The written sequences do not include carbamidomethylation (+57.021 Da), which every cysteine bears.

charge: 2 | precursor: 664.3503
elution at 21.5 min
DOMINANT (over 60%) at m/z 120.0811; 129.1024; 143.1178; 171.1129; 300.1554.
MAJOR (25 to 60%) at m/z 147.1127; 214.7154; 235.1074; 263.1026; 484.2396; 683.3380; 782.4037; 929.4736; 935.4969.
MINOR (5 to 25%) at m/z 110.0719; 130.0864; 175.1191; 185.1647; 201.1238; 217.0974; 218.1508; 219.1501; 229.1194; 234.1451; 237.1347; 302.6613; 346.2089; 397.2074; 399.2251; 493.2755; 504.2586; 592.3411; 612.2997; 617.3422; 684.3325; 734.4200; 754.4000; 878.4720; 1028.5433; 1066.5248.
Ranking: {"GLEVFVAQSYSK": "99%"}
PTMs: none; Precursor error: +3.1 ppm; Bonds covered: 10 of 11; Source protein: aspartate transaminase (LOC100831644, I1IDH8); Protein positions: 289-300
Assigned peaks: {"y_1": 147.1127, "y_2": 234.1451, "y_3": 397.2074, "y_4": 484.2396, "y_5": 612.2997, "y_6": 683.3380, "y_7": 782.4037, "y_8": 929.4736, "y_9": 1028.5433, "b_2": 171.1129, "b_3": 300.1554, "b_4": 399.2251, "y_1-H2O": 129.1024, "y_1-NH3": 130.0864, "a_2": 143.1178, "int. EV-CO": 201.1238, "int. EV": 229.1194, "Imm-F": 120.0811}

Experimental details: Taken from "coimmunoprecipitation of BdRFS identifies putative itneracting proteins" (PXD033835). The biological source of the sample is Brachypodium distachyon. Sample conditions: material: leaf; health: healthy; extract: co-immunoprecipitation eluate, in-gel trypsin digest. The proteins were cleaved with trypsin. Fragmentation was carried out by HCD, with Q Exactive HF as the instrument.